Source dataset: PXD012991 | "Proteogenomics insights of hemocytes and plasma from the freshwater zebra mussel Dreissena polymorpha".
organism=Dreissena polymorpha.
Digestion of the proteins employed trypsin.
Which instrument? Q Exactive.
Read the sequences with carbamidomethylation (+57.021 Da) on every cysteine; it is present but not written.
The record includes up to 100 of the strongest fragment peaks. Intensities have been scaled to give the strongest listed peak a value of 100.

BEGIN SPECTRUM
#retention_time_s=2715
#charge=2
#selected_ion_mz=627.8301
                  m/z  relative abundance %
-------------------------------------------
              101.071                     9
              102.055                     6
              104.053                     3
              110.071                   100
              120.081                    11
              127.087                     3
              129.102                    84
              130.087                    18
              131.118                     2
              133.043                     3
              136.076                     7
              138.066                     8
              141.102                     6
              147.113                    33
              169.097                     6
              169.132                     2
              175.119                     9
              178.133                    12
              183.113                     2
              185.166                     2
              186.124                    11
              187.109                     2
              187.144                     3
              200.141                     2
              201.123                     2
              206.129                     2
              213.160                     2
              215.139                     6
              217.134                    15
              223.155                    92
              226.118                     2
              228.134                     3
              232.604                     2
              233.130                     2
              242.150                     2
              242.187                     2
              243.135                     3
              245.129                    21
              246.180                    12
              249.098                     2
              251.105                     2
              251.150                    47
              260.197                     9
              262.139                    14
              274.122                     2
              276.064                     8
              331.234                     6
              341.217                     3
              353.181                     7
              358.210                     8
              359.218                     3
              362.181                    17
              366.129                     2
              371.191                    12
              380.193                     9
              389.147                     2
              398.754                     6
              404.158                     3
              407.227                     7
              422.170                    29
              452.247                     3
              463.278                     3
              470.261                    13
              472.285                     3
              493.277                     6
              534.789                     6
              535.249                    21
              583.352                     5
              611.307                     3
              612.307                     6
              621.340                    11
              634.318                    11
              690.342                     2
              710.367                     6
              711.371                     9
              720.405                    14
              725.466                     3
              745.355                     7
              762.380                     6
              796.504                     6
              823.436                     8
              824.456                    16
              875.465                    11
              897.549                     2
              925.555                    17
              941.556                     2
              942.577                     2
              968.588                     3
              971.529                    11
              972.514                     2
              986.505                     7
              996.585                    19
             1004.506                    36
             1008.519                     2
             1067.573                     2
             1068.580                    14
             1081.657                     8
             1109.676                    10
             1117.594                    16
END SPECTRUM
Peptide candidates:
- HIEIQVLCDK	very strong
Chemical formula: C54H91N15O17S; Calculated monoisotopic mass: 1253.6438 Da; Bond coverage: 9 of 9; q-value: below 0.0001; Source protein: Propionyl-CoA carboxylase alpha chain, mitochondrial (DPMN_138067, A0A9D4JEA1); Location: 240-249; Organism: Dreissena polymorpha; Stretches of unproven order: none
Identified fragments: 147.113 [y1]; 262.139 [y2]; 422.170 [y3]; 535.249 [y4]; 634.318 [y5]; 762.380 [y6]; 875.465 [y7]; 1004.506 [y8]; 1117.594 [y9]; 251.150 [b2]; 380.193 [b3]; 493.277 [b4]; 621.340 [b5]; 720.405 [b6]; 129.102 [y1-H2O]; 130.087 [y1-NH3]; 404.158 [y3-H2O]; 745.355 [y6-NH3]; 986.505 [y8-H2O]; 362.181 [b3-H2O]; 223.155 [a2]; 185.166 [int VL-CO]; 200.141 [int QV-CO]; 213.160 [int VL]; 215.139 [int IE-CO]; 228.134 [int QV]; 242.150 [int IQ]; 243.135 [int IE]; 274.122 [int LC]; 276.064 [int CD]; 341.217 [int IQV]; 353.181 [int EIQ-H2O]; 371.191 [int EIQ]; 389.147 [int LCD]; 470.261 [int EIQV]; 101.071 [imm Q]; 102.055 [imm E]; 110.071 [imm H]; 133.043 [imm C(cam)]
Likely interfering peptide: RIIAITGAEALK (2+), giving 260.197 [y2]; 331.234 [y3]; 725.466 [b7]; 796.504 [b8]; 996.585 [b10]